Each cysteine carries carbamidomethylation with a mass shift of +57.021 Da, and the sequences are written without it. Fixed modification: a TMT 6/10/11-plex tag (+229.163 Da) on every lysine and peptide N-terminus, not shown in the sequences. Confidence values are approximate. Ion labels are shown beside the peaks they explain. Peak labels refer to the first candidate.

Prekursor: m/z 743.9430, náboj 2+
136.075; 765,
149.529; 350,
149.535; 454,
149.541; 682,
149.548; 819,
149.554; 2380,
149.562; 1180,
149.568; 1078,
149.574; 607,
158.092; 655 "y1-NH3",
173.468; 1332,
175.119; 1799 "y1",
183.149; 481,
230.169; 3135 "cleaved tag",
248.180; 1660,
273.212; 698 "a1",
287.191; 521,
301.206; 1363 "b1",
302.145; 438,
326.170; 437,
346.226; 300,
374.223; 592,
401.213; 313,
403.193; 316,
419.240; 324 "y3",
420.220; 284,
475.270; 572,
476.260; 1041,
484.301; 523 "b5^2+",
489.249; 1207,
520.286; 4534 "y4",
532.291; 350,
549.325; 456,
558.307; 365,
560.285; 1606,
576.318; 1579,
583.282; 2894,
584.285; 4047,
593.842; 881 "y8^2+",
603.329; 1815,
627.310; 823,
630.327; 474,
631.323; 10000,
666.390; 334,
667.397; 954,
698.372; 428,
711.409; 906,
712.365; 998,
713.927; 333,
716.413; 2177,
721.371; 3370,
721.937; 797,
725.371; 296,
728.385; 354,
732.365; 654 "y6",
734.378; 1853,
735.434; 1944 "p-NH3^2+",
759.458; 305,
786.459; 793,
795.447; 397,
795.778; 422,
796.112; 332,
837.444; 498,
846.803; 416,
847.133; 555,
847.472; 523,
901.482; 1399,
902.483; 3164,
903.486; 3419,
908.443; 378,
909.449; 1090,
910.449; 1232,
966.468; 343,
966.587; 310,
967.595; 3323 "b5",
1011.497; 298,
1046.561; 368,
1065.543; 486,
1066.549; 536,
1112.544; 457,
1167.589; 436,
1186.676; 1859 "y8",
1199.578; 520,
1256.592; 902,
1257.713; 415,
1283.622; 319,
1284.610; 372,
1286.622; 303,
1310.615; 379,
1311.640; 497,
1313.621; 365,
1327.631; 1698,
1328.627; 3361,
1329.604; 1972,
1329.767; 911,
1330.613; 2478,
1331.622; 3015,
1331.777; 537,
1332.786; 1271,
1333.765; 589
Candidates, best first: {"APKPDTPFR": "fairly confident, 95%"}
Modified residues: only the fixed ones
Calculated monoisotopic mass: 1485.8709 Da
Precursor mass error: +0.3 ppm
Share of listed intensity explained: 19%
Cleavages seen: 5 of 8
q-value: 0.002
Organism: Chaetomium thermophilum
Measured neutral mass: 1485.871 Da
Another precursor seems to contribute: GSTTPIDYTGSR (2+), giving b2 at 374.22 | y4 at 420.22 | b3 at 475.27 | b4 at 576.32 | y5 at 583.28 | b6 at 786.46 | b7 at 901.48 | y8 at 908.44

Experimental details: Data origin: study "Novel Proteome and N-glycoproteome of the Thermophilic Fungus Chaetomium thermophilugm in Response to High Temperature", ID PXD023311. Taxon: Thermochaetoides thermophila. Recorded for this sample: strain: CGMCC 3.17990; material: mycelium; medium: CCM medium; time: 3 days growth; temperature: 30, 50 and 55 °C mixed in one TMT set; fraction: 18. Proteins were digested with trypsin. Data were collected with HCD fragmentation on Q Exactive Plus.